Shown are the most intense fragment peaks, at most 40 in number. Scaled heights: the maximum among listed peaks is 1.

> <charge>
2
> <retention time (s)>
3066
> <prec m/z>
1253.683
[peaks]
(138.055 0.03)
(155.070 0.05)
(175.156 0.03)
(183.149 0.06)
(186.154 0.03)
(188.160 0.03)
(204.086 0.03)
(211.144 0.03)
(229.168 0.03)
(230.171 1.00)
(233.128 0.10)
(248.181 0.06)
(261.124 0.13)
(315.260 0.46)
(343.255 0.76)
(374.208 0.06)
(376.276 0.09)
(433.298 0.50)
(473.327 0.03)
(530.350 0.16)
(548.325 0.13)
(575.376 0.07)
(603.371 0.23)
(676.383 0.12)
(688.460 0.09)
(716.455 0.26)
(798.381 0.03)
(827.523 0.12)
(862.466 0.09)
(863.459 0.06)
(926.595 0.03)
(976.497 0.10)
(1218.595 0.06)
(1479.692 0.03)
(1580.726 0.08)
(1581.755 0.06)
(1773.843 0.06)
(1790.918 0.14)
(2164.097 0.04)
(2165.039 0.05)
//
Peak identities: 376.276 y1 | 433.298 y2 | 548.325 y3 | 676.383 y4 | 862.466 y5 | 976.497 y6 | 1218.595 y8 | 1790.918 y13 | 2164.097 y16 | 343.255 b1 | 603.371 b3 | 716.455 b4 | 926.595 b6 | 315.260 a1 | 575.376 a3 | 688.460 a4 | 183.149 int. LP-CO | 211.144 int. LP | 233.128 int. PY-CO | 261.124 int. PY | 374.208 int. PYL | 230.171 tag ion
Possible identities:
1. (+229.16)-IPYLPITNFNQNWQDGK(+229.16) (99%)
Modified residues: a TMT 6/10/11-plex tag on the N-terminus and a TMT 6/10/11-plex tag on K17
Molecular formula: C111[13C]8H178N26[15N]2O31
Theoretical neutral mass: 2505.3422 Da
Backbone bonds with an ion: 11 of 16
Source protein: Filamin-B (FLNB, O75369)
Species: Homo sapiens
Precursor neutral mass: 2505.351 Da
Residues whose order the peaks leave open: P2-Y3, P5-I6, T7-F9, N10-Q11

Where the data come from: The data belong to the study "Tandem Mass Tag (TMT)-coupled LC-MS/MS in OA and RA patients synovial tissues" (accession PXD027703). The biological material was derived from Homo sapiens. Quantitative proteomics comparing synovial tissue from rheumatoid arthritis and osteoarthritis patients undergoing joint replacement. Patient samples were pooled into three groups per disease, TMT-labelled, combined into one multiplex and fractionated by high pH reversed phase; each run is one fraction of the mixed sample. Proteolysis was carried out with trypsin. MS instrument: Q Exactive | fragmentation: HCD.